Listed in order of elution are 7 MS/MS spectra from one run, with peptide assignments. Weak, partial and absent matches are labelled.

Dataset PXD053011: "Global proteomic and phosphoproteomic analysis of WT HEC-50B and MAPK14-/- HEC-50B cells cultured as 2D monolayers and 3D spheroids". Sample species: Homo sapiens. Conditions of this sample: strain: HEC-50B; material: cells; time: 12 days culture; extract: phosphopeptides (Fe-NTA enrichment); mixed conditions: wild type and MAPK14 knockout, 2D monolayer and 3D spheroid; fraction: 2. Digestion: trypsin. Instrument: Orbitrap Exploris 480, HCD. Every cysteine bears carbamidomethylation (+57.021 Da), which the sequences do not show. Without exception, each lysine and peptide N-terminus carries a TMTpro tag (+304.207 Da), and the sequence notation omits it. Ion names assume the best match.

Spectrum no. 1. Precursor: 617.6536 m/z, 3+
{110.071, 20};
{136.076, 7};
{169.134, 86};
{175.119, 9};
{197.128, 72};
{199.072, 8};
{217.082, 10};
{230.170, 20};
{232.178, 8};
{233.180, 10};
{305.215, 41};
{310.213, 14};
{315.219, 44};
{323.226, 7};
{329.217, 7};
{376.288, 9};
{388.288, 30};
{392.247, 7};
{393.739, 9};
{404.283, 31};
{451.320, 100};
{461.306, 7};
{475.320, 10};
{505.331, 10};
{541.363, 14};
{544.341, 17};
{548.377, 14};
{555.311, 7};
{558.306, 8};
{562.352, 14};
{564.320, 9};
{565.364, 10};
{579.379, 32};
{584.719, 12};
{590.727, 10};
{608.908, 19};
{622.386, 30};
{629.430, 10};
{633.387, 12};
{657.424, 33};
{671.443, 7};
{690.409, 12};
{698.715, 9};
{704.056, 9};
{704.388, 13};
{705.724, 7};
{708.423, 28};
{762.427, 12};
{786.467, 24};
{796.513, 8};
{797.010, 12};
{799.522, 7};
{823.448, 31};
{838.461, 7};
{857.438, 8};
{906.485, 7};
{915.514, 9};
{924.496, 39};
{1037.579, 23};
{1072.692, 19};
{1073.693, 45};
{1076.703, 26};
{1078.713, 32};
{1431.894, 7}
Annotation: 451.320 y1, 565.364 y2, 622.386 y3, 838.461 y5, 404.283 b1, 475.320 b2, 544.341 b3-H3PO4, 657.424 b4-H3PO4, 786.467 b5-H3PO4, 915.514 b6-H3PO4, 376.288 a1, 305.215 tag ion
Interpretation: VAS(+79.97)LEESEGNK
Posterior probability: 0.99
Molecular formula: C63[13C]14H130N15[15N]4O30P; Observed mass: 1849.939 Da

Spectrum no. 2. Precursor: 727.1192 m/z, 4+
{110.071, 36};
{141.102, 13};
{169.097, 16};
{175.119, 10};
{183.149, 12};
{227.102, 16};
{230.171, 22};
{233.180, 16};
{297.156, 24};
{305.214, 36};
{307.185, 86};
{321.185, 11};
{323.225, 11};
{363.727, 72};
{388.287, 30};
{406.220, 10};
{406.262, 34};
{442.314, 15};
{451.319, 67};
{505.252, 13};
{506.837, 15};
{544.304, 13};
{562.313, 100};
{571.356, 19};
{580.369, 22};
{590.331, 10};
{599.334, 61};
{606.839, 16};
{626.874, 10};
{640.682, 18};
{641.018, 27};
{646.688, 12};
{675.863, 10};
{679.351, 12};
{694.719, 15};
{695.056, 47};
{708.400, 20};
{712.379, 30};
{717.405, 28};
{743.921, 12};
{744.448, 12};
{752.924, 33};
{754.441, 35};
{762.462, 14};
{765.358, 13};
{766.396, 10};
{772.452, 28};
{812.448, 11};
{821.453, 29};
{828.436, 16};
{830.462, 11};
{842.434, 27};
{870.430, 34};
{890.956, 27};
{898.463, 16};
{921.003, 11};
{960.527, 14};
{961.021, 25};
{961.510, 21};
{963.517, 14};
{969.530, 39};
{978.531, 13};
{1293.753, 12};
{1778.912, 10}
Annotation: 451.319 y1, 580.369 y2, 766.396 y10^2, 679.351 y15^3, 406.262 b1, 870.430 b5, 762.462 y4-H3PO4, 842.434 y4-H2O, 717.405 y10-H3PO4^2, 752.924 y11-H3PO4^2, 821.453 y12-H3PO4^2, 921.003 y14-H3PO4^2, 969.530 y15-H3PO4^2, 562.313 b3-H3PO4, 772.452 b5-H3PO4, 297.156 internal PAQ, 505.252 internal PAQHA, 110.071 immonium H, 305.214 tag ion
Interpretation: TSS(+79.97)PIPAQHAPRPYASS(+79.97)LEK
Posterior probability: 0.70
Close rivals: TSS(+79.97)PIPAQHAPRPYAS(+79.97)SLEK - 0.10; TS(+79.97)SPIPAQHAPRPYASS(+79.97)LEK - 0.10
The site of the modification is ambiguous.
Observed mass: 2904.448 Da

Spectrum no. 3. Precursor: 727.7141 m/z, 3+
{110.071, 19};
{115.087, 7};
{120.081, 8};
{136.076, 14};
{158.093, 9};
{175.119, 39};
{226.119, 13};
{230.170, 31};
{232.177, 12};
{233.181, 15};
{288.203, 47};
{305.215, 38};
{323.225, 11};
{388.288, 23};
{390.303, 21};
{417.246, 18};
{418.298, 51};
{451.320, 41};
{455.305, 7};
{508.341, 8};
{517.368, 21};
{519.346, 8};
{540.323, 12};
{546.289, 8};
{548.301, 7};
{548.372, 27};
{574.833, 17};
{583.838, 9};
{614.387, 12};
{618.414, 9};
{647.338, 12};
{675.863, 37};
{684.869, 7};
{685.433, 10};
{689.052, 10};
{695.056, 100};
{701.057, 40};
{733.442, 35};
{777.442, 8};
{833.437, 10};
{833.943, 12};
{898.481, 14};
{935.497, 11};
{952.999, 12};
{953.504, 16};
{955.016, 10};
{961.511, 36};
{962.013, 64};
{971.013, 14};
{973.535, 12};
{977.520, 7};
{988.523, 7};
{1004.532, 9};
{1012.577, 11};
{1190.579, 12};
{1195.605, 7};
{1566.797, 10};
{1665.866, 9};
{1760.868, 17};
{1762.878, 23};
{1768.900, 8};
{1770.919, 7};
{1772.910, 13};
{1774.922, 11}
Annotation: 175.119 y1, 288.203 y2, 417.246 y3, 546.289 y4, 647.338 y5, 540.323 y6^2, 418.298 b1, 517.368 b2, 618.414 b3, 733.442 b4, 935.497 b6, 158.093 y1-NH3, 574.833 y7-H3PO4^2, 675.863 y9-H3PO4^2, 1566.797 y11-H3PO4, 1665.866 y12-H3PO4, 833.437 y12-H3PO4^2, 898.481 b11-H3PO4^2, 955.016 b12-H3PO4^2, 390.303 a1, 695.056 precursor-H3PO4^3, 305.215 tag ion, 833.943 y12-H3PO4^2 isotope
Interpretation: IVTDSDS(+79.97)KTEELR
Posterior probability: 0.95
Molecular formula: C77[13C]14H156N19[15N]4O35P; Observed mass: 2180.120 Da

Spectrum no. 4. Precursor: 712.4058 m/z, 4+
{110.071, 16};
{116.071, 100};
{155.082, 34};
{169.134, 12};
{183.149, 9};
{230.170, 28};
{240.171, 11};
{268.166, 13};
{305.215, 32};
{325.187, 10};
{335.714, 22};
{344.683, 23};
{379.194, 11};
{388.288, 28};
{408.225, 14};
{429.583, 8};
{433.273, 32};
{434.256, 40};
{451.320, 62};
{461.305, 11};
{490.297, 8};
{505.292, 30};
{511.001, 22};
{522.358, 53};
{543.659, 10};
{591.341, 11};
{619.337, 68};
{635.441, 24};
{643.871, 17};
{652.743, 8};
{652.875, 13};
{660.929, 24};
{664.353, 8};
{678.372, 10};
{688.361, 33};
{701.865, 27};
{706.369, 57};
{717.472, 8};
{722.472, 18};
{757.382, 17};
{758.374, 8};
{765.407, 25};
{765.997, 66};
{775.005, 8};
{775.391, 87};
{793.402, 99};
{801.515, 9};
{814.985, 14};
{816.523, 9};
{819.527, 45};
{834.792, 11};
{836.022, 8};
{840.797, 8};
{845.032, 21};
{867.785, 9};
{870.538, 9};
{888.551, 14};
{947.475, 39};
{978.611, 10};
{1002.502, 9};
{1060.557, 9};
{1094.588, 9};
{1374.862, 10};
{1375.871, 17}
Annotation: 451.320 y1, 522.358 y2, 635.441 y3, 722.472 y4, 819.527 y5, 814.985 y9^2, 543.659 y9^3, 434.256 b1, 505.292 b2, 619.337 b3, 706.369 b4, 793.402 b5, 947.475 b7, 1060.557 b8, 801.515 y5-H2O, 888.551 y6-H3PO4, 660.929 y7-H3PO4^2, 717.472 y8-H3PO4^2, 765.997 y9-H3PO4^2, 816.523 y10-H3PO4^2, 845.032 y11-H3PO4^2, 978.611 y14-H3PO4^2, 688.361 b4-H2O, 775.391 b5-H2O, 591.341 a3, 678.372 a4, 765.407 a5, 155.082 internal PG, 268.166 internal PGL, 325.187 internal PGLG, 305.215 tag ion
Interpretation: EANSSPGLGTPLKS(+79.97)PSLAK
Posterior probability: 0.90
Molecular formula: C104[13C]21H212N25[15N]6O40P; Observed mass: 2845.594 Da

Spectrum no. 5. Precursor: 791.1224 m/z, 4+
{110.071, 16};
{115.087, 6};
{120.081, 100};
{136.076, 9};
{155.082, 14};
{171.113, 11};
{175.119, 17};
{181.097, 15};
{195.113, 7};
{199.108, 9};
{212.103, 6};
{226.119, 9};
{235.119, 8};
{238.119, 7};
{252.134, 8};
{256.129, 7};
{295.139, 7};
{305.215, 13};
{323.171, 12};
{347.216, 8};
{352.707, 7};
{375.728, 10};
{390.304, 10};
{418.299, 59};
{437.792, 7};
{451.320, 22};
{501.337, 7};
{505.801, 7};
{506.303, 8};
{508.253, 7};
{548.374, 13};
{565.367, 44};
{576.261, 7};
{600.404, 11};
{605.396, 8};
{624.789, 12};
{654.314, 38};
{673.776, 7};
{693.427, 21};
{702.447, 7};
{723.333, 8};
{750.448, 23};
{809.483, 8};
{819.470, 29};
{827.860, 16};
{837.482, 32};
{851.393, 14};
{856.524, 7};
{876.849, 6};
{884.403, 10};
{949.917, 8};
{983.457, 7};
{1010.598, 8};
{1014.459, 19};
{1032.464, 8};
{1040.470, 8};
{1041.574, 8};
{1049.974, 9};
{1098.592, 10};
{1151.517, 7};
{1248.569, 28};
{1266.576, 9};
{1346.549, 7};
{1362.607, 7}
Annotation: 175.119 y1, 654.314 y5, 1346.549 y10, 673.776 y10^2, 876.849 y13^2, 418.299 b1, 565.367 b2, 693.427 b3, 750.448 b4, 837.482 b5, 1041.574 b7, 1098.592 b8, 723.333 y6-H3PO4, 851.393 y7-H3PO4, 1014.459 y8-H3PO4, 1151.517 y9-H3PO4, 576.261 y9-H3PO4^2, 1248.569 y10-H3PO4, 624.789 y10-H3PO4^2, 1362.607 y11-H3PO4, 827.860 y13-H3PO4^2, 884.403 y14-H3PO4^2, 983.457 y16-H3PO4^2, 1040.470 y18-H3PO4^2, 819.470 b5-H2O, 390.304 a1, 809.483 a5, 155.082 internal GP, 171.113 internal PT-CO, 181.097 internal PT-H2O, 199.108 internal PT, 212.103 internal NP, 235.119 internal PH, 238.119 internal GPT-H2O, 256.129 internal GPT, 110.071 immonium H, 120.081 immonium F, 136.076 immonium Y, 305.215 tag ion
Interpretation: IFQGSFGGPTLYENPHYQS(+79.97)PNMHR
Posterior probability: 0.99
Molecular formula: C133[13C]7H203N36[15N]2O42PS; Observed mass: 3160.460 Da

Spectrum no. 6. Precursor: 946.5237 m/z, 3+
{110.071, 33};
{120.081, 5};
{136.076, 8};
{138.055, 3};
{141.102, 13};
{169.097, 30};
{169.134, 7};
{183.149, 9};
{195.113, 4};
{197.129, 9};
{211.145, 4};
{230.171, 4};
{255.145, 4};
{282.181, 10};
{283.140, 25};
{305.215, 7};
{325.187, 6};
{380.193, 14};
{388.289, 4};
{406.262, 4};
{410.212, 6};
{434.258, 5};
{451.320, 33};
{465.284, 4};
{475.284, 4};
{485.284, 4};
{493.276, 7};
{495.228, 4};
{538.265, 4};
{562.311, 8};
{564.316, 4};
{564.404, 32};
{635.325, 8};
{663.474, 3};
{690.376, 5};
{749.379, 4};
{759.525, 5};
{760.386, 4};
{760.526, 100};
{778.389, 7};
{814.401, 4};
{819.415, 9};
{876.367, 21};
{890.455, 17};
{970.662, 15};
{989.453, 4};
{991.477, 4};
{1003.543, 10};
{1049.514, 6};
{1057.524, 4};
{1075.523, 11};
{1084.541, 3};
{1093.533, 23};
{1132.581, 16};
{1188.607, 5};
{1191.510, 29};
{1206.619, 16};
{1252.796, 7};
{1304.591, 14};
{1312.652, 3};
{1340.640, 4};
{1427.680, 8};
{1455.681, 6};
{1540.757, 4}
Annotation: 451.320 y1, 564.404 y2, 663.474 y3, 760.526 y4, 970.662 y6, 1252.796 y9, 406.262 b1, 876.367 b5, 989.453 b6, 1191.510 b8, 1304.591 b9, 475.284 b2-H3PO4, 562.311 b3-H3PO4, 778.389 b5-H3PO4, 1093.533 b8-H3PO4, 1206.619 b9-H3PO4, 141.102 internal PA-CO, 169.097 internal PA, 169.134 internal PV-CO, 183.149 internal IP-CO, 197.129 internal PV, 211.145 internal IP, 282.181 internal IPA, 283.140 internal PAN, 325.187 internal NPI, 380.193 internal PANP, 493.276 internal PANPI, 564.316 internal PALPAN, 305.215 tag ion
Interpretation: TS(+79.97)STDLSDIPALPANPIPVIK
Posterior probability: 0.60
Close rivals: TSS(+79.97)TDLSDIPALPANPIPVIK - 0.30; TSST(+79.97)DLSDIPALPANPIPVIK - 0.10
The site of the modification is ambiguous.
Observed mass: 2836.549 Da

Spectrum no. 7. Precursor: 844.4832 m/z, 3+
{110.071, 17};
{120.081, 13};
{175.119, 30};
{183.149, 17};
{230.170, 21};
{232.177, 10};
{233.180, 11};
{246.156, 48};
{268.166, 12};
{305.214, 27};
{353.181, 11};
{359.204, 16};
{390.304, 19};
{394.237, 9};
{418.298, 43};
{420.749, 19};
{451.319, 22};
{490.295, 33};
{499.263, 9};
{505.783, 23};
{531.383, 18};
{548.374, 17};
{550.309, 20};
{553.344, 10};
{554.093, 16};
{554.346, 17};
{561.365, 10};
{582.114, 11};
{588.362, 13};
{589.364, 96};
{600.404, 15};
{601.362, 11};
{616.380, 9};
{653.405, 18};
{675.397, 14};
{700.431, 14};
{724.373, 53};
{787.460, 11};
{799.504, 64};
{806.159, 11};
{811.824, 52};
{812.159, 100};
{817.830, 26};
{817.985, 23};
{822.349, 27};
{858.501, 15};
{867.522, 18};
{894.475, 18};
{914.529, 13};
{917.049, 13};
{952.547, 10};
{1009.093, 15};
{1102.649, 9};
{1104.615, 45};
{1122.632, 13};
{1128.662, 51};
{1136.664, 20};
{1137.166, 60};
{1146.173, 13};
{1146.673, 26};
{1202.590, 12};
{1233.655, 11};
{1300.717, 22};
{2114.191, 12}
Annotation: 175.119 y1, 246.156 y2, 601.362 y5, 700.431 y6, 799.504 y7, 914.529 y8, 1128.662 y10, 1300.717 y12, 418.298 b1, 531.383 b2, 858.501 y13-NH3^2, 600.404 b3-H3PO4, 653.405 b7-H3PO4^2, 817.985 b10-H3PO4^2, 867.522 b11-H3PO4^2, 917.049 b12-H3PO4^2, 390.304 a1, 811.824 precursor-H3PO4^3, 305.214 tag ion, 812.159 precursor-H3PO4^3 isotope
Interpretation: LLS(+79.97)TKGDTLDVVLLEAR
Posterior probability: 0.90
Close rivals: LLST(+79.97)KGDTLDVVLLEAR - 0.10
The site of the modification is ambiguous.
Molecular formula: C97[13C]14H194N23[15N]4O36P; Observed mass: 2530.428 Da